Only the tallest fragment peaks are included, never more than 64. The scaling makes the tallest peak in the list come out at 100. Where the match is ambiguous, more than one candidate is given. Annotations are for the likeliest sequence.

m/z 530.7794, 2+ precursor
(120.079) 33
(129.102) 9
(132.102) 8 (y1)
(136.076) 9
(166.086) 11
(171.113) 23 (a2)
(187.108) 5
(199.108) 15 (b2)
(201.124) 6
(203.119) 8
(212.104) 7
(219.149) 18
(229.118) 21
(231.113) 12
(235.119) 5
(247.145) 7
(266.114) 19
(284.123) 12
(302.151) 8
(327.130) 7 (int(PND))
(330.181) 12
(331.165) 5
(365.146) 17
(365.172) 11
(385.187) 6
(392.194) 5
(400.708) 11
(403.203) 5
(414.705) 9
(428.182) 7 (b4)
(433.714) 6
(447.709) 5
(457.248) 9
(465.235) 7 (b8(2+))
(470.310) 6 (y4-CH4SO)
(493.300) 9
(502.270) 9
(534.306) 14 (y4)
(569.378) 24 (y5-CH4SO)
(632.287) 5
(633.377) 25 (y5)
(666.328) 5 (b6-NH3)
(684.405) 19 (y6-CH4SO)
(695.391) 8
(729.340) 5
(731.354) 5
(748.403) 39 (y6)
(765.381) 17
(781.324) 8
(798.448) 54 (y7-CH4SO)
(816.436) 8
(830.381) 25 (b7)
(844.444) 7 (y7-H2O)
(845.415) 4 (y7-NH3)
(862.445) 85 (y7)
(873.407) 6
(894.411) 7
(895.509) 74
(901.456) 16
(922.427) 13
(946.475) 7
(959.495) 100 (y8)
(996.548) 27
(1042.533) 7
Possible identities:
* TPNDVRM[Oxidation]VI (prob. 99%)
Error: +5.6 ppm | Backbone bonds with an ion: 7 of 8 | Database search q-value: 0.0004 | Protein match: Beta-hexosaminidase subunit beta (HEXB, P07686) | Position in protein: 267-275 | Precursor neutral mass: 1059.544 Da

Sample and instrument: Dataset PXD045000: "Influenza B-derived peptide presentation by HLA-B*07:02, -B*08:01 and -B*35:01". Sample: Homo sapiens. Sample details: strain: C1R.B*35:01; material: B-lymphoblastoid cells; genotype: transfected with HLA-B*35:01; treatment: uninfected; extract: HLA class I peptides immunopurified with W6/32 antibody; fraction: pool 9. Protease: none. The instrument in this experiment was Q Exactive.